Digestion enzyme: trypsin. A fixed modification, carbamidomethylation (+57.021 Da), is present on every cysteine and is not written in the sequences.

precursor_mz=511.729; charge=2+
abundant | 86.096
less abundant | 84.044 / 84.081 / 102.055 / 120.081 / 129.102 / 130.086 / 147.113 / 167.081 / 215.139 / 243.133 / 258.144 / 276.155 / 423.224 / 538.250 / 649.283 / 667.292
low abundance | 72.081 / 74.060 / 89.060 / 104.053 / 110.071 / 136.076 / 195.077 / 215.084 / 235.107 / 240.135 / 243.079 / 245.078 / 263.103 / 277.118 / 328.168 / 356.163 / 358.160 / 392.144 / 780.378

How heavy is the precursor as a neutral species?
Taking the proton mass 1.00728 off the m/z and then multiplying by 2 gives 1021.443 Da.

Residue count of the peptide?
The peptide is 8 residues long.

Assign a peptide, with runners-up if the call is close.
(-17.03)-QMLEDFEK
Confidence in the match: 0.99

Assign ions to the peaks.
84.04 a1, 84.08 immonium K-NH3, 86.10 immonium L/I, 102.06 immonium E, 104.05 immonium M, 120.08 immonium F, 129.10 y1-H2O, 130.09 y1-NH3, 147.11 y1, 215.08 a2, 215.14 internal-LE-CO, 235.11 internal-DF-CO, 243.08 b2, 243.13 internal-LE, 245.08 internal-ED, 258.14 y2-H2O, 263.10 internal-DF, 276.16 y2, 277.12 internal-FE, 328.17 a3, 356.16 b3, 358.16 internal-LED, 392.14 internal-EDF, 423.22 y3, 538.25 y4, 649.28 y5-H2O, 667.29 y5, 780.38 y6

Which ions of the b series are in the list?
b2 and b3.